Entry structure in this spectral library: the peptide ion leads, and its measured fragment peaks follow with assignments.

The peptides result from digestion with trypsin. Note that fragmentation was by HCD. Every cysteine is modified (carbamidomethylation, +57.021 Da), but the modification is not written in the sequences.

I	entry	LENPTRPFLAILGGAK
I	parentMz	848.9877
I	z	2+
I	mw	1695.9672
    Product m/z    Relative (%)      Annotation
        101.072              22
        120.081              48           Imm-F
        129.102              70          y1-H2O
        130.086              45          y1-NH3
        136.075              26
        147.112              98              y1
        175.119              27
        200.139              23          y2-H2O
        201.124              20          y2-NH3
        212.240              19
        215.139              30              a2
        218.151              33              y2
        228.135              22    internal LGG
        242.151              63
        243.133              36              b2
        244.167              23
        275.172              43              y3
        332.192             100              y4
        445.278              84              y5
        570.317              42           b10²⁺
        626.847              25           b11²⁺
        662.398              22       y13-NH3²⁺
        670.909              30           y13²⁺
        711.385              23              b6
        727.927              86           y14²⁺
        830.464              32
        831.459              40
        943.544              57
        986.604              37             y10
       1139.626              59             b10
       1176.624              67
       1184.702              27
       1224.717              32             a11
       1252.706              71             b11
       1337.799              32             a12
       1365.789              55             b12
       1422.802              33             b13
       1479.815              24             b14
       1550.877              25             b15
       1551.860              22
Match probability: 99%

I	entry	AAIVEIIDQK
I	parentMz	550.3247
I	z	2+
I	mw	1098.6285
    Product m/z    Relative (%)      Annotation
        101.071              12           Imm-Q
        110.071              17
        115.087              10              a2
        120.081             100
        129.102              25          y1-H2O
        130.086              15          y1-NH3
        133.043              23
        136.076              75
        143.118              11
        147.113              28              y1
        157.133              12
        175.119              10
        177.102              52
        185.164              19
        187.144              37
        201.124              13
        205.097              14
        215.139              13
        221.093              10
        229.117              13
        251.103              23
        256.166              20              b3
        258.145              14          y2-NH3
        262.085              11
        275.170              12              y2
        320.159              10
        390.199              15              y3
        503.288              18              y4
        526.299              11
        616.366              10              y5
        633.335              10
        675.344              22
        720.386              10
        721.391              12
        745.411              25              y6
        822.410              21
        844.480              25              y7
        882.435               9
        883.460              18
        884.454              28
Match probability: 99%

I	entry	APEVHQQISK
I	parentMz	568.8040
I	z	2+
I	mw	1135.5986
    Product m/z    Relative (%)      Annotation
        110.072              63           Imm-H
        129.102              48          y1-H2O
        130.086              19          y1-NH3
        136.076              51
        141.102              33              a2
        147.113              31              y1
        166.061              13
        169.097              32              b2
        175.119              51
        183.149              41
        199.108              15
        215.139              22
        227.102              35
        234.145              44              y2
        235.144              70
        237.135              29
        263.139              51
        273.134              15
        298.140              39              b3
        301.128              29
        387.680              52
        400.198              15
        420.241              15            y7²⁺
        437.213              21
        474.229             100
        499.268              14
        533.287              88            y9²⁺
        603.346              19              y5
        637.293              89
        662.330              13              b6
        740.404              57              y6
        774.352              52
        790.384              16              b7
        839.473              26              y7
        873.420              44
        874.412              20
        893.396              26
        908.450              20
        926.377              30
        968.518              32              y8
Match probability: 99%

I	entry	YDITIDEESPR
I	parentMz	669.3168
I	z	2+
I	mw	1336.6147
    Product m/z    Relative (%)      Annotation
        129.103               6
        136.076              52           Imm-Y
        147.113               6
        159.092               6
        175.119               7              y1
        185.055               7
        187.144              11  internal IT-CO
        197.128               7 internal IT-H2O
        201.123               7
        203.066               6
        215.139              17     internal IT
        231.061              13
        233.092              10
        244.093               6
        249.160               8
        251.103              21              a2
        255.145               7          y2-NH3
        256.093               6
        272.171               8              y2
        279.097              52              b2
        312.155               7 internal DIT-H2O
        330.167               6    internal DIT
        359.204              15              y3
        360.104               8
        392.182               8              b3
        432.226               6
        475.218              18          b4-H2O
        488.247              12              y4
        493.229              10              b4
        549.315               6
        617.288              29              y5
        732.316              74              y6
        766.397               8
        845.400              61              y7
        862.441              21
        863.445              47
        946.447             100              y8
        977.487               9
       1059.533              26              y9
       1174.559              18             y10
Match probability: 99%

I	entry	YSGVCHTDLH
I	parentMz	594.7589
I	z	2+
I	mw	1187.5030
    Product m/z    Relative (%)      Annotation
        110.072              25           Imm-H
        129.102              23
        136.076              40           Imm-Y
        147.113              11
        156.077              36              y1
        173.129               6
        175.120               8
        223.108              10              a2
        251.102               6              b2
        263.106              20
        269.161              18              y2
        282.182               6
        290.113               8          b3-H2O
        294.182              12
        301.151              10
        316.151               8
        332.165               6
        335.179              10
        350.134               8
        377.255               6
        391.666               7            y6²⁺
        408.222               9
        420.225               8
        469.712               8            y8²⁺
        485.237               6              y4
        503.250               7
        513.227              16            y9²⁺
        529.271              24
        530.275             100
        576.306               9
        577.285               6
        622.293               8              y5
        627.254               6
        646.289               7
        670.261               7
        761.320              15
        782.324              12              y6
        920.356              10              b8
        989.420              11
       1076.449               9
Match probability: 99%